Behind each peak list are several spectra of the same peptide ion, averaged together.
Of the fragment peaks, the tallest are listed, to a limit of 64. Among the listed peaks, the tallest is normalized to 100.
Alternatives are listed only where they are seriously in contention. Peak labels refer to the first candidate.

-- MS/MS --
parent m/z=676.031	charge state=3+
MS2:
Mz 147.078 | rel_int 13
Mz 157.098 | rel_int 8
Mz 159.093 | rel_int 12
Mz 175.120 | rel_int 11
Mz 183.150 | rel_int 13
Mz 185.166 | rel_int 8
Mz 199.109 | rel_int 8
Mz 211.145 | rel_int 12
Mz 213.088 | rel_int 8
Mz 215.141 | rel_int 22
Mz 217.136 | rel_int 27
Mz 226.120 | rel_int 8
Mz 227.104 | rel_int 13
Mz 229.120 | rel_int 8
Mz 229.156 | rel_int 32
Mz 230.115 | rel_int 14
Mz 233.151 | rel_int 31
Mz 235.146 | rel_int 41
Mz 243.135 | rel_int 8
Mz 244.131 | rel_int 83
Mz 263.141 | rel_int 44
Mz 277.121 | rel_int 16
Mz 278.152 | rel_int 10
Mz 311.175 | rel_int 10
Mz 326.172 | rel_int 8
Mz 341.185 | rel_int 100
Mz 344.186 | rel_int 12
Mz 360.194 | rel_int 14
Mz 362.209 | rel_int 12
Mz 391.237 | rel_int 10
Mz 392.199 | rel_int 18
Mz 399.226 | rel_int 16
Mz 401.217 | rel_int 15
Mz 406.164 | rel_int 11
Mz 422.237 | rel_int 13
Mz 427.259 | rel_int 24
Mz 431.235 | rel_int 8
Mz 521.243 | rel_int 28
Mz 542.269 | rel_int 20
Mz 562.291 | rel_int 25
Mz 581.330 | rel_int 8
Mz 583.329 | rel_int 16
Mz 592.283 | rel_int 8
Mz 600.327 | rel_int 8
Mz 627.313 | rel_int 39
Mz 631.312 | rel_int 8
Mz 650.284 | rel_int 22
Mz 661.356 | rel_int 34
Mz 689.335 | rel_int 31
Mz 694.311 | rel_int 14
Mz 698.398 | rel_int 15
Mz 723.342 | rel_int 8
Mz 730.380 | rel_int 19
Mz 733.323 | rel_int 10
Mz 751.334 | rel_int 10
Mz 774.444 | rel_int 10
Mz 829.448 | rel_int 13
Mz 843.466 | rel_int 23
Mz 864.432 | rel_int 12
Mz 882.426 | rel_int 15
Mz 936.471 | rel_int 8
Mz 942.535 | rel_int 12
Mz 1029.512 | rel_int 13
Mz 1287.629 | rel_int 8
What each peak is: 233.151: y2 +TL, 882.426: y7, 263.141: b2 +VY, 362.209: b3 +V, 562.291: b5 +AE, 661.356: b6 +V, 774.444: b7 +I, 215.141: y2-H2O, 344.186: y3-H2O, 843.466: b8-H2O, 942.535: b9-H2O, 235.146: a2, 392.199: int. PFF, 399.226: int. VAEV, 406.164: int. FEE, 521.243: int. PFFE, 650.284: int. PFFEE, 751.334: int. PFFEET
ID: VYVAEVISVLAPFFEETL, probability 0.90
Mods: none | Formula: C98H148N18O28 | Monoisotopic mass: 2025.0710 Da | Matched intensity: 33% | Residues whose order the peaks leave open: V1-Y2, A4-E5, S8-A11, P12-E16, T17-L18

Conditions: Sample species: Escherichia coli. Precursor fragmentation: HCD.